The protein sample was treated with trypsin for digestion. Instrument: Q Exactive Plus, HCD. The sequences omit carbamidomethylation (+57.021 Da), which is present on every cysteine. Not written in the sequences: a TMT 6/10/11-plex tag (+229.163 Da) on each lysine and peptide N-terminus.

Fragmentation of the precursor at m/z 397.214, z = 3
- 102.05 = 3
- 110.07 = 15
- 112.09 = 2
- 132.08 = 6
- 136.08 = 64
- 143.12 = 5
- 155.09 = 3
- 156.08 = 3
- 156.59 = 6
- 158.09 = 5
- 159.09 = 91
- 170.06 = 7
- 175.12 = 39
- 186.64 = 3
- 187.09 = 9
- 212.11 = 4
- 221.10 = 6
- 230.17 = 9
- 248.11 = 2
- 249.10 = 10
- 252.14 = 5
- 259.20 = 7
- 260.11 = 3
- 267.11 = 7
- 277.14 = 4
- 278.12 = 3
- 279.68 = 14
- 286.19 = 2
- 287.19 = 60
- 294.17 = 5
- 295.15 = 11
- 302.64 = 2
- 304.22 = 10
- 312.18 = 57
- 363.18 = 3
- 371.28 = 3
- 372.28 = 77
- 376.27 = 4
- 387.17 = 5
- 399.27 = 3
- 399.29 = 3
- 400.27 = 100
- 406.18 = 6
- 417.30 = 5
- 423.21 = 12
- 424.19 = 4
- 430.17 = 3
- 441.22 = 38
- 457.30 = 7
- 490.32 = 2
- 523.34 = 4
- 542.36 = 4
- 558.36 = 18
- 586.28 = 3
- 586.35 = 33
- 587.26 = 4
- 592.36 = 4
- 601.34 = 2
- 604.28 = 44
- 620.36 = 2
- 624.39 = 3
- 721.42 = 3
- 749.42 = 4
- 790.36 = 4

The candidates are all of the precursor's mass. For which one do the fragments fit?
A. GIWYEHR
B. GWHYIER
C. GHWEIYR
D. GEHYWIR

Choice A, GIWYEHR. The counts of b and y ions that match are 11 for A, 2 for B, 2 for C and 2 for D.

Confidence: secure, 99%
Peak labels:
y1	175.12
y2	312.18
y2 2+	156.59
y3	441.22
y4	604.28
y4 2+	302.64
y5	790.36
b1	287.19
b2	400.27
b3	586.35
b4	749.42
y1-NH3	158.09
y2-H2O	294.17
y2-NH3	295.15
y3-H2O	423.21
y3-H2O 2+	212.11
y4-H2O	586.28
y4-NH3	587.26
y5-NH3 2+	387.17
a1	259.20
a2	372.28
a3	558.36
a4	721.42
int EH-H2O	249.10
int EH	267.11
int YEH	430.17
immonium E	102.05
immonium H	110.07
immonium R-NH3	112.09
immonium Y	136.08
immonium W	159.09
whole tag	230.17